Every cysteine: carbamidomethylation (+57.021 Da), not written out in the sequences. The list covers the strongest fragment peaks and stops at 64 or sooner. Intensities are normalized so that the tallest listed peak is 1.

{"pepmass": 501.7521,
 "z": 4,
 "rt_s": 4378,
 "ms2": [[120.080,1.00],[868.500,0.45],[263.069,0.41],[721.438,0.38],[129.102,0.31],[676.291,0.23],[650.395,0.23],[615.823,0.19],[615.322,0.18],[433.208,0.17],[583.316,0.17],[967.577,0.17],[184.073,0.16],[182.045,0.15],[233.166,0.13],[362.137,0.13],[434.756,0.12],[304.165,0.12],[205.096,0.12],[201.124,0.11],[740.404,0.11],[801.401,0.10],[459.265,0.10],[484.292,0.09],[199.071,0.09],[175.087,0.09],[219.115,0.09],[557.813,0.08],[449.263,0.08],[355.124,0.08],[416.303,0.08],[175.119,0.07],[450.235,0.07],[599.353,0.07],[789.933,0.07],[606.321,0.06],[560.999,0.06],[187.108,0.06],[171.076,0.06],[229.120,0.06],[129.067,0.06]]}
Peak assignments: y3 at 416.30, y5 at 650.40, y6 at 721.44, y7 at 868.50, y7^2 at 434.76, y8 at 967.58, y8^2 at 484.29, y9^2 at 557.81, y10^2 at 615.32, b2 at 205.10, b3 at 304.17, b4 at 433.21, b6 at 676.29, y1-18 at 129.10, y10-18^2 at 606.32, int. VE-28 at 201.12, int. VE at 229.12, int. DM[Oxidation] at 263.07, int. VDM[Oxidation] at 362.14, imm F at 120.08, y10^2 iso1 at 615.82
ID: FGVEQDVDM[Oxidation]VFASFIRK, probability 99%
Elemental formula: C91H138N22O27S | Monoisotopic mass: 2002.9822 Da | Mass error: -1.5 ppm | Explained intensity: 72% | Bonds covered: 11 of 16 | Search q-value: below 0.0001

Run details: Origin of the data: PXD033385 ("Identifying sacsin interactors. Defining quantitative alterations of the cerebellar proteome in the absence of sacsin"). Species in the dataset: Homo sapiens and Mus musculus. Conditions of this sample: strain: C57BL/6; material: cerebellum; genotype: wild type; extract: whole tissue lysate (8 M urea); method: Orbitrap Exploris 480. The protease used was trypsin. Fragmentation type: HCD.